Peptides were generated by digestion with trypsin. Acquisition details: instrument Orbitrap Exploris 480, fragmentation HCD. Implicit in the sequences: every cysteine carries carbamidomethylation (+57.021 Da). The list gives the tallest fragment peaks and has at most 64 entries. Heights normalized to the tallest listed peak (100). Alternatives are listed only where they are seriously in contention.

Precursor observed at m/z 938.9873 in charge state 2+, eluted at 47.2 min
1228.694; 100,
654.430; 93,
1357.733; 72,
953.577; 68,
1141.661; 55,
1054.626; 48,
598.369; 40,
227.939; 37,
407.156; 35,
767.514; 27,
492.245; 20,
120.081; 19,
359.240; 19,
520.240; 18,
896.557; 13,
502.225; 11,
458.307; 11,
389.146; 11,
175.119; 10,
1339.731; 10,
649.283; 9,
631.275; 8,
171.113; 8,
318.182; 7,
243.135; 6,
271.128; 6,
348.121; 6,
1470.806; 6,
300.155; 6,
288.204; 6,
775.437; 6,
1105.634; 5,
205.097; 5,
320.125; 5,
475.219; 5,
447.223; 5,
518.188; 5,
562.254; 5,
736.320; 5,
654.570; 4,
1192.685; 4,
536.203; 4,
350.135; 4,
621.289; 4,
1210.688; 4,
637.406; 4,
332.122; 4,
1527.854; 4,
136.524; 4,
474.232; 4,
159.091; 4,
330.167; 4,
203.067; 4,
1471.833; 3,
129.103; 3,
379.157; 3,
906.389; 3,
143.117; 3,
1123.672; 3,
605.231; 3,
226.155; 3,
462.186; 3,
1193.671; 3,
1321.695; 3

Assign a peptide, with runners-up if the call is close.
SDFGLESSTGEIPVVAIR
ID confidence: confident, 99%
Other possibilities: none

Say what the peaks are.
y12	1228.694
y6	654.430
y13	1357.733
y9	953.577
y11	1141.661
y10	1054.626
b4	407.156
y7	767.514
a5	492.245
immonium F	120.081
y3	359.240
b5	520.240
y8	896.557
b5-H2O	502.225
y4	458.307
b4-H2O	389.146
y1	175.119
y13-H2O	1339.731
b6	649.283
b6-H2O	631.275
int GL	171.113
int FGL	318.182
int LE	243.135
y14	1470.806
int GLE	300.155
y2	288.204
int FG	205.097
int DFG	320.125
int FGLE	447.223
b7	736.320
b3	350.135
a6	621.289
y12-H2O	1210.688
y6-NH3	637.406
b3-H2O	332.122
int LES	330.167
b2	203.067
b9-H2O	906.389
int GL-CO	143.117